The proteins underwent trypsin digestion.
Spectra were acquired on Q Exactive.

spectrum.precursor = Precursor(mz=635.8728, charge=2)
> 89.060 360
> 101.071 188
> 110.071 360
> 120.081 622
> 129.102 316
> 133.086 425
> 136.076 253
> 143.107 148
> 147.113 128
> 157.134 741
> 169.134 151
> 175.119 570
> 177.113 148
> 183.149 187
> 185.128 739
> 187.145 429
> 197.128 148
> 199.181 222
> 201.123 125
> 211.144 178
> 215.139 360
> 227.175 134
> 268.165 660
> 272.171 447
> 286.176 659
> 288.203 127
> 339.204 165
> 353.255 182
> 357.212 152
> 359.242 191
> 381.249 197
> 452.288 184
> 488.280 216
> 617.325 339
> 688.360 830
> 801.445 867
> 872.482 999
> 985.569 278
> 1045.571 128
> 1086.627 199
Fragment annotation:
* 872.482 = y8
* 801.445 = y7
* 688.360 = y6
* 157.134 = a2
* 185.128 = b2
* 268.165 = b3-H2O
* 286.176 = b3
* 175.119 = y1
* 187.145 = int(LT-CO)
* 215.139 = int(LT)
* 617.325 = y5
* 985.569 = y9
* 488.280 = y4
* 381.249 = b4-H2O
* 359.242 = y3
* 452.288 = b5-H2O
* 197.128 = int(LT-H2O)
* 288.203 = y2
Best hit: ALTLALAEEALR (confidence 99%)
Mods: none; Chemical formula: C56H99N15O18; Monoisotopic mass: 1269.7293 Da; Precursor error: +1.4 ppm; Matched intensity: 62%; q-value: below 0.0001; Measured neutral mass: 1269.731 Da; Order not shown by the fragments: A1-L2